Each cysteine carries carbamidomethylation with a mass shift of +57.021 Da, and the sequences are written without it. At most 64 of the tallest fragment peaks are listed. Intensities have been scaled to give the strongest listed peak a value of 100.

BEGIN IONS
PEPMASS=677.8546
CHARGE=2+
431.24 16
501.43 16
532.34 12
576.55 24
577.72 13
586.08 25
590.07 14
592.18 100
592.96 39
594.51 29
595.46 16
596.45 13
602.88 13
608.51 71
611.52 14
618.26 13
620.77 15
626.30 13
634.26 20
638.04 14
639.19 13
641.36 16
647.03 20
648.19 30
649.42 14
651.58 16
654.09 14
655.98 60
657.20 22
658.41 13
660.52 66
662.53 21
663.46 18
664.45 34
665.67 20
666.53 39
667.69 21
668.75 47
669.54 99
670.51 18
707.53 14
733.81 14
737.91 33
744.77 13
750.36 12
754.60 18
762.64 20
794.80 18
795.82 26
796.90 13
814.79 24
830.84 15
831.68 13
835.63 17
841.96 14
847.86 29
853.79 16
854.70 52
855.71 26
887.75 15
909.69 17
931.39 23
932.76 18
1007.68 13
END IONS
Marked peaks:
594.51 y5
707.53 y6
854.70 y7
501.43 b5
648.19 b6
1007.68 b9
668.75 p-H2O++
855.71 y7 iso1
Assignment: ADSQVFLFVNSK
Posterior probability: 0.90
Calculated mass: 1353.6929 Da
Mass error: +1.3 ppm
Matched intensity: 15%
Bonds covered: 4 of 11
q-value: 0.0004

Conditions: Species of origin: Selaginella moellendorffii. The proteins had been digested by trypsin. Run on Orbitrap Fusion Lumos. Expect fragment mass errors of up to 0.5 m/z.